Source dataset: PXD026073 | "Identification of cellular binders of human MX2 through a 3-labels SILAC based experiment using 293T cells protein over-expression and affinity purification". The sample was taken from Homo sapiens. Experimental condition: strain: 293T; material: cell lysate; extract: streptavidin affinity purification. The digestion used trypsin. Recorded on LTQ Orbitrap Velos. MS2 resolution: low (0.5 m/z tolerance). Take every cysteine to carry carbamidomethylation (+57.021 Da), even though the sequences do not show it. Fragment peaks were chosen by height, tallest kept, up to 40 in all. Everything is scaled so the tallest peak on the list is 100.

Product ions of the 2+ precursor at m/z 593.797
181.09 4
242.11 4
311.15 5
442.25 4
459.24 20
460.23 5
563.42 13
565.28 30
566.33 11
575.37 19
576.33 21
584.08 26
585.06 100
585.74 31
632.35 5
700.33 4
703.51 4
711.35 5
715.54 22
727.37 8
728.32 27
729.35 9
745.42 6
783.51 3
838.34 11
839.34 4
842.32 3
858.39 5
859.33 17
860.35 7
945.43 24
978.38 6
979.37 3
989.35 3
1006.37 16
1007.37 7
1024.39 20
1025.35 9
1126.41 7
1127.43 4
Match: R[+6.0201]WSYEMFR[+6.0201] (confident)
Mods: a heavy SILAC label on R1 and a heavy SILAC label on R8
Chemical formula: C42[13C]12H75N15O13S
Backbone bonds with an ion: 5 of 7
Source protein: Acetyl-CoA carboxylase 1 (ACACA, Q13085)
Position in protein: 139-146
Taxon: Homo sapiens
Precursor neutral mass: 1185.579 Da
Peak assignments:
181.09 4 y(1)
242.11 4 none
311.15 5 y(2)-NH3
442.25 4 y(3)-NH3
459.24 20 y(3)
460.23 5 y(3) 13C
563.42 13 none
565.28 30 none
566.33 11 none
575.37 19 none
576.33 21 none
584.08 26 none
585.06 100 prec-H2O++
585.74 31 prec-NH3++
632.35 5 none
700.33 4 a(5)
703.51 4 none
711.35 5 b(5)-NH3
715.54 22 none
727.37 8 none
728.32 27 b(5)
729.35 9 b(5) 13C
745.42 6 none
783.51 3 none
838.34 11 y(6)
839.34 4 y(6) 13C
842.32 3 b(6)-NH3
858.39 5 none
859.33 17 b(6)
860.35 7 b(6) 13C
945.43 24 none
978.38 6 a(7)
979.37 3 none
989.35 3 b(7)-NH3
1006.37 16 b(7)
1007.37 7 none
1024.39 20 y(7)
1025.35 9 y(7) 13C
1126.41 7 none
1127.43 4 none